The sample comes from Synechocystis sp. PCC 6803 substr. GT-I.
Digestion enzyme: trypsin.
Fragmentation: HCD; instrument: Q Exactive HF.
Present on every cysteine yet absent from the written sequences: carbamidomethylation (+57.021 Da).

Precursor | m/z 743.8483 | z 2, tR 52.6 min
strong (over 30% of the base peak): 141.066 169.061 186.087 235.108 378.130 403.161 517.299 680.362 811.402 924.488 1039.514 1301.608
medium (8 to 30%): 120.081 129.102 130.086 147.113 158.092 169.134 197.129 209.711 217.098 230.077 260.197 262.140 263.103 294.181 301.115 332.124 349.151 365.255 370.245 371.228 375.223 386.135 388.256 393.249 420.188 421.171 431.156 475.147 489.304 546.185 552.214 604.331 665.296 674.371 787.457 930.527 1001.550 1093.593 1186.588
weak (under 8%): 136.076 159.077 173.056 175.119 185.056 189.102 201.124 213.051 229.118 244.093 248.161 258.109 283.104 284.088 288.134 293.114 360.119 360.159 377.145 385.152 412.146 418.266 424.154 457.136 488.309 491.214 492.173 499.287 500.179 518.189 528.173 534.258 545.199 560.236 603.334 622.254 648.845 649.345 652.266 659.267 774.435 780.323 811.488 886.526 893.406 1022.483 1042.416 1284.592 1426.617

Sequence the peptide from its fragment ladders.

The precursor ion at m/z 743.8483 carries charge 2+, so its neutral mass is 1485.682 Da.

y series, read from the C-terminus, starting from water plus a proton (19.018):
y1 147.113: +128.095 = K
y2 260.197: +113.084 = L/I
y3 388.256: +128.059 = Q
y4 517.299: +129.043 = E
y5 680.362: +163.063 = Y
y6 811.402: +131.040 = M
y7 924.488: +113.086 = L/I
y8 1039.514: +115.026 = D
y9 1186.588: +147.074 = F
y10 1301.608: +115.020 = possibly D
Gap from the last y ion to MH+: 185.08 = a mass that would fit A + N, or G + Q

b series, reading in from the N-terminus, initial value a proton (1.007):
b2 186.087: +185.080 = a mass that would fit A + N, or G + Q
b3 301.115: +115.028 = possibly D

Combined: (185.080 Da)(115.028 Da)FDLMYEQLK. These steps give only the mass of each gap. L = Leu or Ile.

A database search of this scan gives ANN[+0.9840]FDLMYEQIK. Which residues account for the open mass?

185.080 = AN (calculated 185.080)
115.028 = N[+0.9840] (calculated 115.027)
The whole peptide comes to 1485.681 Da, against 1485.682 measured.

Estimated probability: 99%
Labelled peaks:
ion	m/z
imm. F	120.081
y1-H2O	129.102
y1-NH3	130.086
imm. Y	136.076
y1	147.113
a2	158.092
b2-NH3	169.061
b2	186.087
int. DL-CO	201.124
int. DL	229.118
int. NN[+0.9840]	230.077
int. N[+0.9840]F-CO	235.108
int. EQ	258.109
y2	260.197
int. N[+0.9840]F	263.103
b3-H2O	283.104
b3-NH3	284.088
int. YE	293.114
b3	301.115
int. DLM	360.159
y3-H2O	370.245
y3-NH3	371.228
int. NN[+0.9840]F	377.145
int. N[+0.9840]FD	378.130
y3	388.256
int. YEQ-H2O	403.161
int. YEQ	421.171
int. MYE	424.154
b4-NH3	431.156
int. N[+0.9840]FDL	491.214
int. NN[+0.9840]FD	492.173
y4-H2O	499.287
y4	517.299
int. YEQI	534.258
b5-H2O	545.199
b5-NH3	546.185
int. MYEQ	552.214
b6-NH3	659.267
y5	680.362
y6	811.402
y7	924.488
y8-NH3	1022.483
y8	1039.514
y9	1186.588
y10-NH3	1284.592
y10	1301.608